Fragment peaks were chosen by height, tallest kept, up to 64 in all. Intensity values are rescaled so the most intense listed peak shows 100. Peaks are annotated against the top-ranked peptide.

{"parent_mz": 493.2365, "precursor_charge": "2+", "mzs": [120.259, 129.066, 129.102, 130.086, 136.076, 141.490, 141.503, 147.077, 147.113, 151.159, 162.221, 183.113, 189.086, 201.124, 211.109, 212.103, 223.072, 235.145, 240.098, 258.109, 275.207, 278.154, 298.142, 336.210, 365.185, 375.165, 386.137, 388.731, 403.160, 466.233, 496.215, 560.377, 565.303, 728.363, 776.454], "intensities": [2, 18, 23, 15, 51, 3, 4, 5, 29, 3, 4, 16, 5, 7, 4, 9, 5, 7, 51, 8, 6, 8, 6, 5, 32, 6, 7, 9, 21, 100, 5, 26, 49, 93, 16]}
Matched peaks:
466.233  y4
728.363  y6
136.076  Y immonium
240.098  b2-18
565.303  y5
365.185  y3
147.113  y1
129.102  y1-18
403.160  b3-18
183.113  internal-VT-18
130.086  y1-17
278.154  y2
258.109  b2
201.124  internal-VT
189.086  internal-TS
Peptide matches:
  EQYVTSMK, firm
Molecular formula: C42H68N10O15S | Monoisotopic mass: 984.4586 Da | Precursor mass error: -0.2 ppm | Bonds covered: 6 of 7 | Observed mass: 984.458 Da | Residues the ladder does not order: E1-Q2

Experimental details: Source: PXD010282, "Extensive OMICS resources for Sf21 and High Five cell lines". The study's record names Spodoptera frugiperda and Trichoplusia ni. Sample details: strain: High Five; material: cells; extract: tryptic peptides, high pH reversed-phase prefractionated; method: MaxQuant Andromeda peak list, HCD FTMS. Proteins were cut into peptides with trypsin. Note that fragments of known charge are reported as if singly charged.